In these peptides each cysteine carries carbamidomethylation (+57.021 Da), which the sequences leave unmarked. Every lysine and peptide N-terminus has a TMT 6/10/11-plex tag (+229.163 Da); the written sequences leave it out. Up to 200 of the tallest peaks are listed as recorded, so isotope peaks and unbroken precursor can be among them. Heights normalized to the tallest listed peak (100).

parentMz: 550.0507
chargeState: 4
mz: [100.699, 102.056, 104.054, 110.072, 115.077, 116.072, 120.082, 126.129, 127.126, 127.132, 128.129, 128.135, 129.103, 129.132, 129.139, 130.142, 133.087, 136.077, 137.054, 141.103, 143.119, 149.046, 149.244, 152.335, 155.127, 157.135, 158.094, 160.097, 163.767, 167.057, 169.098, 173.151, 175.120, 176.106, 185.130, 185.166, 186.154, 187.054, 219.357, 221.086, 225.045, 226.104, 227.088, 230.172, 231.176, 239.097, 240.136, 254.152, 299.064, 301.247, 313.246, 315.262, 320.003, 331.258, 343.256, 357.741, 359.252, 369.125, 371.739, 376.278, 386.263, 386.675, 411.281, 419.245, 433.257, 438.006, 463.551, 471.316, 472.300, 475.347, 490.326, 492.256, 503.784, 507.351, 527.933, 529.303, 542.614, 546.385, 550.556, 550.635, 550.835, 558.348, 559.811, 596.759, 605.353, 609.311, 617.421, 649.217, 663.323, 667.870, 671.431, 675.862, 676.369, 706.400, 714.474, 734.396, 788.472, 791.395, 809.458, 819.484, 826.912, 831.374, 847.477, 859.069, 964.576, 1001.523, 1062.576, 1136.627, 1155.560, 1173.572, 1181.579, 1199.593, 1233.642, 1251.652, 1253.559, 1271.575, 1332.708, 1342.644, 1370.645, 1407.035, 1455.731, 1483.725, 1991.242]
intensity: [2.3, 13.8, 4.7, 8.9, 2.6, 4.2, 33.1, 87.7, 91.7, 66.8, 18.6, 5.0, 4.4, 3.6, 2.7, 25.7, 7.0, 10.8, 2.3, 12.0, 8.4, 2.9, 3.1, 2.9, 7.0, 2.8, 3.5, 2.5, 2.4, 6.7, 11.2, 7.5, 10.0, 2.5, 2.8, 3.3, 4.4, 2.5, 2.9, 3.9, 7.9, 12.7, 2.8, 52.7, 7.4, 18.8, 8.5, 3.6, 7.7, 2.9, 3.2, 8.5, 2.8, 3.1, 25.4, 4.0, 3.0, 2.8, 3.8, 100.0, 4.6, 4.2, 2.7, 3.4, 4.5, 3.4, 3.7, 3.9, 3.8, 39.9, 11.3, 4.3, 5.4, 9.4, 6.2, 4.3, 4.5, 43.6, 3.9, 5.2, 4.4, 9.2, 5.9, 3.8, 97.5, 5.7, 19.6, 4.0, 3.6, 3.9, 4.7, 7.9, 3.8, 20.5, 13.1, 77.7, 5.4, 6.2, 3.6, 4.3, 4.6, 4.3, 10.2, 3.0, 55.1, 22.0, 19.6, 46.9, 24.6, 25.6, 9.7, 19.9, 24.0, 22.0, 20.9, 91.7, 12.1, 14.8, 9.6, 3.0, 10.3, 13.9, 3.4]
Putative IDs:
1. LFDEIVDGDVLPAAVK, carrying a calcium ion in place of two protons (+37.947 Da) at an undetermined site | high, 90%
Measured neutral mass: 2196.174 Da
Peak identities: 376.278 y1; 475.347 y2; 546.385 y3; 617.421 y4; 714.474 y5; 357.741 y5++; 1136.627 y9; 1251.652 y10; 675.862 y11++; 343.256 b1; 490.326 b2; 605.353 b3; 734.396 b4; 847.477 b5; 1271.575 b9; 1370.645 b10; 1483.725 b11; 359.252 y1-NH3; 1062.576 y8-NH3; 559.811 y9-H2O++; 1233.642 y10-H2O; 1332.708 y11-H2O; 1253.559 b9-H2O; 315.262 a1; 706.400 a4; 819.484 a5; 1342.644 a10; 1455.731 a11; 141.103 internal PA-CO; 169.098 internal PA; 240.136 internal PAA; 102.056 Imm-E; 120.082 Imm-F; 230.172 whole tag; 126.129 reporter ion; 127.126 reporter ion; 127.132 reporter ion; 128.129 reporter ion; 128.135 reporter ion; 129.132 reporter ion; 129.139 reporter ion; 130.142 reporter ion; 231.176 whole tag iso1; 676.369 y11++ iso1

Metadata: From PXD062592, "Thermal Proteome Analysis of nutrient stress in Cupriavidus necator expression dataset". Material from Cupriavidus necator H16 was analysed. The sample: strain: H16; material: cells. Protease for the digest: trypsin. The spectra were recorded on Q Exactive. Multiply charged fragments may be listed at their singly charged m/z, since the data were charge-deconvoluted.